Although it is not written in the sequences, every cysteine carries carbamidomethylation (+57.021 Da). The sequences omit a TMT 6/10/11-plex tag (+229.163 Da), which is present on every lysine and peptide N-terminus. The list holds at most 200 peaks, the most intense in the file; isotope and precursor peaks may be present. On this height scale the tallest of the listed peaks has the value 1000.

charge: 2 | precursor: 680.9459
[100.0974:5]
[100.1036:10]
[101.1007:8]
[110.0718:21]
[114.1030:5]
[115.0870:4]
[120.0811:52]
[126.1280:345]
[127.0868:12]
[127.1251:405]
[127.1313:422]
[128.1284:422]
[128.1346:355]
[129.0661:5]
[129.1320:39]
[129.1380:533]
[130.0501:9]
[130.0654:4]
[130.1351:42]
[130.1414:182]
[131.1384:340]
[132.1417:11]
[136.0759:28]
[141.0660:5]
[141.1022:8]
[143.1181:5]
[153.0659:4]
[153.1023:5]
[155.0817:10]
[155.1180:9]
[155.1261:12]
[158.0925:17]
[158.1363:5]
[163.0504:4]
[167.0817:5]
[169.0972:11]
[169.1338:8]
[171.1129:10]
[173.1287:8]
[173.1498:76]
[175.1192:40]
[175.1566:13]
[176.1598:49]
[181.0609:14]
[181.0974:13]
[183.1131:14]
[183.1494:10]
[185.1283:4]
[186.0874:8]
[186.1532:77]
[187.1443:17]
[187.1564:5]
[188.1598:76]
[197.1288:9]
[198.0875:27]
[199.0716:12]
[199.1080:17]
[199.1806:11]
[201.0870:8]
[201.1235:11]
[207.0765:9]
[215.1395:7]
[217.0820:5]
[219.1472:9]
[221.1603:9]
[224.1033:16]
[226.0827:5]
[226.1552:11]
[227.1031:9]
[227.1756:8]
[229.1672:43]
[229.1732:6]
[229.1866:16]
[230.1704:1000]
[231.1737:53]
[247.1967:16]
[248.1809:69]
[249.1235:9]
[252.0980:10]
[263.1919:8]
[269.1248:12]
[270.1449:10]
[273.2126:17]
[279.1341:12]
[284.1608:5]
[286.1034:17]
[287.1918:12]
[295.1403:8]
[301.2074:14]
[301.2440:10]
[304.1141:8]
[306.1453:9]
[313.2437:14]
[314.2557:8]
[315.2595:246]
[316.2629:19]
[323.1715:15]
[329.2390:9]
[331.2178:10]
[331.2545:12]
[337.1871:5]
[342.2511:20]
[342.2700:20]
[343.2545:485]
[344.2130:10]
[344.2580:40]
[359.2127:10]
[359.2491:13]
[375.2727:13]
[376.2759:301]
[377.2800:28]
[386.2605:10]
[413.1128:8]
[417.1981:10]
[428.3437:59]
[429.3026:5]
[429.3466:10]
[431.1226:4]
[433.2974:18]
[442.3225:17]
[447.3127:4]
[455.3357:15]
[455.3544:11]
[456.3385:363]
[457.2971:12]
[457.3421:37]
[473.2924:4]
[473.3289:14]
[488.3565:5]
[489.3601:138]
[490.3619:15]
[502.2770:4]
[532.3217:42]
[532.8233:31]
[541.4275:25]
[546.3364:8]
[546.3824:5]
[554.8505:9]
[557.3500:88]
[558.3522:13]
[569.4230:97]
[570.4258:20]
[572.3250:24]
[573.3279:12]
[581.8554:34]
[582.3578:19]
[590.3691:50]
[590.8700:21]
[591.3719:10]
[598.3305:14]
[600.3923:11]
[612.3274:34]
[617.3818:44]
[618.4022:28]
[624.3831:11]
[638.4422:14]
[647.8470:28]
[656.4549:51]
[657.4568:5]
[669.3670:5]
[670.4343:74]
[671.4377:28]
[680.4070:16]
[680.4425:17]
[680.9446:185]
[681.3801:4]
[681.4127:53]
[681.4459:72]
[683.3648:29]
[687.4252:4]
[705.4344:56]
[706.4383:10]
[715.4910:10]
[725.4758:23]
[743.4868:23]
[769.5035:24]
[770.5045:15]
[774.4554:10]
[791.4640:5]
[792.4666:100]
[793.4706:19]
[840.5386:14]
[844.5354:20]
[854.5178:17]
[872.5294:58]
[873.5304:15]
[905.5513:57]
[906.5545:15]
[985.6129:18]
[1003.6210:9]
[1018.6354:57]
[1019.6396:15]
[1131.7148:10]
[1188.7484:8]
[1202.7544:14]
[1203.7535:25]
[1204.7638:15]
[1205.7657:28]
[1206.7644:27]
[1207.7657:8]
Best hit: LLISSEIK
How sure: 99%
Not ruled out: nothing close
Modified residues: only the fixed ones
Molecular formula: C57[13C]8H115N11[15N]2O17
Calculated monoisotopic mass: 1359.8743 Da
Precursor error: +2.2 ppm
Share of listed intensity explained: 75%
Bonds covered: 7 of 7
Protein: Ras-related protein (Rab1b-1, R1C7V8)
Species: Emiliania huxleyi
Precursor neutral mass: 1359.877 Da
Peptide ends: one end was not made by the enzyme
Marked peaks: 230.1704 is tag ion; 129.1380 is tag reporter; 343.2545 is b1; 127.1313 is tag reporter; 128.1284 is tag reporter; 127.1251 is tag reporter; 456.3385 is b2; 128.1346 is tag reporter; 126.1280 is tag reporter; 131.1384 is tag reporter; 376.2759 is y1; 315.2595 is a1; 680.9446 is p++; 130.1414 is tag reporter; 489.3601 is y2; 792.4666 is y5; 569.4230 is b3; 681.4459 is p++ isotope; 428.3437 is a2; 872.5294 is b6; 905.5513 is y6; 1018.6354 is y7; 705.4344 is y4; 231.1737 is tag ion isotope; 656.4549 is b4; 130.1351 is tag reporter; 344.2580 is b1 isotope; 129.1320 is tag reporter; 457.3421 is b2 isotope; 377.2800 is y1 isotope; 618.4022 is y3; 541.4275 is a3; 743.4868 is b5; 725.4758 is b5-H2O; 844.5354 is a6; 570.4258 is b3 isotope; 793.4706 is y5 isotope; 316.2629 is a1 isotope; 985.6129 is b7; 286.1034 is int SSE-H2O; 854.5178 is b6-H2O; 490.3619 is y2 isotope; 906.5545 is y6 isotope; 873.5304 is b6 isotope; 1019.6396 is y7 isotope; 638.4422 is b4-H2O; 183.1131 is int IS-H2O; 359.2491 is y1-NH3; 199.0716 is int SE-H2O; 199.1806 is int LI-CO; 201.1235 is int IS; 600.3923 is y3-H2O; 132.1417 is tag reporter isotope; 774.4554 is y5-H2O; 344.2130 is y4-H2O++; 417.1981 is int ISSE; 429.3466 is a2 isotope; 706.4383 is y4 isotope; 715.4910 is a5; 227.1756 is int LI; 304.1141 is int SSE; 173.1287 is int IS-CO; 657.4568 is b4 isotope; 217.0820 is int SE; 687.4252 is y4-H2O

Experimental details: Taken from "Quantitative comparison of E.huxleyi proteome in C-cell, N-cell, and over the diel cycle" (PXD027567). This sample is of Emiliania huxleyi origin. Quantitative TMT proteomics of whole-cell Emiliania huxleyi proteome over a 24 hour light/dark cycle, and comparing calcifying C-cells with non-calcifying N-cells. The design samples time points across the diel cycle. Proteins were cut into peptides with trypsin. Tandem mass spectra were obtained on Q Exactive HF by means of HCD fragmentation.